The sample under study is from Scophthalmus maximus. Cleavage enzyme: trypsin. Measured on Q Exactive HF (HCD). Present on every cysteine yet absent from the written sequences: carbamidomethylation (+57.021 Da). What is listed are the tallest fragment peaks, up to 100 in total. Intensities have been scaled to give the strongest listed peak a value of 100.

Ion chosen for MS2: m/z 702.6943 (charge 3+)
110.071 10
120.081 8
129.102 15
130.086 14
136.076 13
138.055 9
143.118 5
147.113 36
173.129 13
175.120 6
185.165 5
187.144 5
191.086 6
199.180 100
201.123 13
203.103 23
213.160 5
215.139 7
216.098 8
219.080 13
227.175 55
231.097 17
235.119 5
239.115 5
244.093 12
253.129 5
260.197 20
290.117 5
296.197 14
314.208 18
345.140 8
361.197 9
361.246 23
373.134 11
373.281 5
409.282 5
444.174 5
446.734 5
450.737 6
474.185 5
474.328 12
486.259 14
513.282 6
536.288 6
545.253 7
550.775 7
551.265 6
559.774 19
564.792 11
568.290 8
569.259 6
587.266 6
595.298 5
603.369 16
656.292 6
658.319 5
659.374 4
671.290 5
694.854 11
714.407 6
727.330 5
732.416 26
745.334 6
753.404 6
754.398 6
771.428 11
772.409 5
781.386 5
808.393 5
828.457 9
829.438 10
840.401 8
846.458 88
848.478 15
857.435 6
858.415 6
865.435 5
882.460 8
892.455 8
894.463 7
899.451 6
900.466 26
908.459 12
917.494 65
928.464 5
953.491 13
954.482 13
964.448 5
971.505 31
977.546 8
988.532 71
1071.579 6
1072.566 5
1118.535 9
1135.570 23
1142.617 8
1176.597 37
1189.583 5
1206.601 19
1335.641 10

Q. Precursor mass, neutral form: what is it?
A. The neutral mass is 2105.061 Da, from (m/z − 1.00728) × 3.

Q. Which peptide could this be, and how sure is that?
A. LLSLTNEEAM[Oxidation]AANEELTIK - near certain, 99%

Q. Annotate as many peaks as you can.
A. [(147.113, "y1"), (260.197, "y2"), (361.246, "y3"), (474.328, "y4"), (603.369, "y5"), (732.416, "y6"), (846.458, "y7"), (917.494, "y8"), (988.532, "y9"), (1135.570, "y10"), (568.290, "y10^2"), (1206.601, "y11"), (1335.641, "y12"), (840.401, "y15^2"), (227.175, "b2"), (314.208, "b3"), (771.428, "b7"), (900.466, "b8"), (971.505, "b9"), (1118.535, "b10"), (1189.583, "b11"), (129.102, "y1-H2O"), (130.086, "y1-NH3"), (714.407, "y6-H2O"), (828.457, "y7-H2O"), (829.438, "y7-NH3"), (450.737, "y8-NH3^2"), (486.259, "y9-NH3^2"), (536.288, "y10-CH4SO^2"), (559.774, "y10-NH3^2"), (595.298, "y11-NH3^2"), (808.393, "y15-CH4SO^2"), (296.197, "b3-H2O"), (409.282, "b4-H2O"), (753.404, "b7-H2O"), (754.398, "b7-NH3"), (882.460, "b8-H2O"), (953.491, "b9-H2O"), (954.482, "b9-NH3"), (199.180, "a2"), (173.129, "int LS-CO"), (187.144, "int LT-CO"), (191.086, "int AM[Oxidation]-CO"), (201.123, "int LS"), (215.139, "int LT"), (216.098, "int TN"), (219.080, "int AM[Oxidation]"), (244.093, "int NE"), (290.117, "int AM[Oxidation]A"), (345.140, "int TNE"), (373.134, "int NEE"), (444.174, "int NEEA"), (474.185, "int TNEE")]

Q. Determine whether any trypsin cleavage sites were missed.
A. Missed sites: 0.

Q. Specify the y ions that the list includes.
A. y1, y2, y3, y4, y5, y6, y7, y8, y9, y10, y11, y12 and y15.

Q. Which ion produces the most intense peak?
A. m/z 199.180, ion a2, the first 2 residues (LL), charge 1+, minus CO.